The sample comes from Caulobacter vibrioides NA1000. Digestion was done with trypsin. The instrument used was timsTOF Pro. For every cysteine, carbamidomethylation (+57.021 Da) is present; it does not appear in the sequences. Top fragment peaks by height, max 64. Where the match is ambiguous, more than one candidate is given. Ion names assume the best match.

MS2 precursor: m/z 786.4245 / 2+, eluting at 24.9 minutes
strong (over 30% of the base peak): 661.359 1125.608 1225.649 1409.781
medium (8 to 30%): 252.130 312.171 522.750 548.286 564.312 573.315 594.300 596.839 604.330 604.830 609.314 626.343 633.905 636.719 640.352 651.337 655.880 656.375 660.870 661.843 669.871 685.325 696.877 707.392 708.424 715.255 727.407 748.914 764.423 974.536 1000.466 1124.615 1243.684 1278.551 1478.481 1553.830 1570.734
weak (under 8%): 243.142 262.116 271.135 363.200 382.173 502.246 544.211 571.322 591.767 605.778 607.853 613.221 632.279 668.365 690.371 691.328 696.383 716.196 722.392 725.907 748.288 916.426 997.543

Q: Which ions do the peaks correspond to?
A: y13 at 1243.684 | y15^2 +SI at 722.392 | b8 at 727.407 | b12 at 1124.615 | b13 +T at 1225.649 | b14^2 +I at 669.871 | b15 +A at 1409.781 | b16^2 +S at 748.914 | b13-H2O^2 at 604.330 | b14-H2O^2 at 660.870 | b14-NH3^2 at 661.359 | b15-H2O^2 at 696.383 | b15-NH3^2 at 696.877 | b13-H2O^2+i at 604.830

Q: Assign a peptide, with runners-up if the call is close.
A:
* GASINGVKPTAQTIASG, 99%

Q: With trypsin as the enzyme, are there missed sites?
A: The peptide contains none.

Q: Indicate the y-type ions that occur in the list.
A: y13 and y15.

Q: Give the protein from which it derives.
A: Phosphate-binding protein (CCNA_01583, A0A0H3C9T4), residues 257 to 273.

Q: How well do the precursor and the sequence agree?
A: The theoretical m/z is 786.4230, which gives an error of +1.9 ppm.